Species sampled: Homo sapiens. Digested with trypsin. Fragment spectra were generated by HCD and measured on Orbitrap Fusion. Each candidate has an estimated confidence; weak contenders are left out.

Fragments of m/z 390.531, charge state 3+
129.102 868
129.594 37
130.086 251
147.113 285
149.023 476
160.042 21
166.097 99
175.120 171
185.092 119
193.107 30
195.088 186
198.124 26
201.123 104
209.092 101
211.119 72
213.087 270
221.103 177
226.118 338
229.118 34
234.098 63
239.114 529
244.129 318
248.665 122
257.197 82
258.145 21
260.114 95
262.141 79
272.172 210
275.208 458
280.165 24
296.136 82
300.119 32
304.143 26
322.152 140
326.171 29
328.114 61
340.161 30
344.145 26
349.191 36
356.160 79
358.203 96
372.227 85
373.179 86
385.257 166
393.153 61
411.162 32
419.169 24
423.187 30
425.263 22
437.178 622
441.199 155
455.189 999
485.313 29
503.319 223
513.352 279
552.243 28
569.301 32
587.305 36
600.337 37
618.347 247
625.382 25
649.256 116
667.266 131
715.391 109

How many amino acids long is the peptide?
10 residues in total.

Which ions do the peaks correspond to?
{"147.113": "y1", "275.208": "y2", "503.319": "y4", "618.347": "y5", "358.203": "y6²⁺", "239.114": "b2", "340.161": "b3", "455.189": "b4", "552.243": "b5", "667.266": "b6", "129.102": "y1-H2O", "130.086": "y1-NH3", "257.197": "y2-H2O", "129.594": "y2-NH3²⁺", "372.227": "y3-H2O", "485.313": "y4-H2O", "600.337": "y5-H2O", "221.103": "b2-H2O", "322.152": "b3-H2O", "437.178": "b4-H2O", "649.256": "b6-H2O", "211.119": "a2", "185.092": "internal DP-CO", "201.123": "internal DI-CO", "213.087": "internal DP", "229.118": "internal DI", "244.129": "internal DK", "326.171": "internal PDI", "328.114": "internal DPD", "344.145": "internal DID", "441.199": "internal DPDI"}

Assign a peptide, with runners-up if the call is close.
HTTDPDIDKK
P(correct): 99%

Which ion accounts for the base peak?
m/z 455.189, ion b4, the first 4 residues (HTTD), charge 1+.